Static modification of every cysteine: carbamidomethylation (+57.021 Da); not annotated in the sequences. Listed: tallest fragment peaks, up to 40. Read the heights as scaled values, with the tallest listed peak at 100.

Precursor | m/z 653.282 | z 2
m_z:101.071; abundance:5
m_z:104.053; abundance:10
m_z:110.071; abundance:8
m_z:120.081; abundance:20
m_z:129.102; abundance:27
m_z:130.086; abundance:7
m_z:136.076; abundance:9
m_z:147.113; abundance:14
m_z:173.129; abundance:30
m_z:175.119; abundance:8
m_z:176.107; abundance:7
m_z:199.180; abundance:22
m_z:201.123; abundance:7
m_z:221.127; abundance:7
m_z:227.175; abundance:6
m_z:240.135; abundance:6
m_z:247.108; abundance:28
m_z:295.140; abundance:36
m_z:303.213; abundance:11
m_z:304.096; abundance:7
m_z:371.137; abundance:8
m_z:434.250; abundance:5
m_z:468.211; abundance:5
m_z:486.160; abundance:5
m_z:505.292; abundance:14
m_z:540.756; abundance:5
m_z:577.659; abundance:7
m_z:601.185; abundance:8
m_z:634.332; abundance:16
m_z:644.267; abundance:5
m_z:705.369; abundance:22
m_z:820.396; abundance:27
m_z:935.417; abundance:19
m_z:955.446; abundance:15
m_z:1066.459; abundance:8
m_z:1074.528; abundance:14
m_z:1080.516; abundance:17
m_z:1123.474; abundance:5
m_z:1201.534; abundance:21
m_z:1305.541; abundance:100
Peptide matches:
1. [Gln->pyro-Glu]-QAGMDDAEAMRK, probability 99%
Mods: cyclisation to pyroglutamate on the N-terminus
Molecular formula: C51H84N16O20S2
Cleavages seen: 10 of 11
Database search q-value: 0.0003
Source protein: CLIC N-terminal domain-containing protein (NEMVEDRAFT_v1g242968, A7S5C0)
Identified fragments: imm Q = 101.071, imm M = 104.053, y1-H2O+ = 129.102, y1-NH3+ = 130.086, y1+ = 147.113, y2+ = 303.213, GMD internal = 304.096, b4+ = 371.137, y3+ = 434.250, y8++ = 468.211, b5+ = 486.160, y4+ = 505.292, b6+ = 601.185, y5+ = 634.332, precursor-H2O++ = 644.267, y6+ = 705.369, y7+ = 820.396, y8+ = 935.417, y9+ = 1066.459, y10+ = 1123.474

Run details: Sample origin: Nematostella vectensis. Proteolysis was carried out with trypsin. Acquisition instrument: Q Exactive. The software merged each recognised isotope cluster into one peak at charge 1.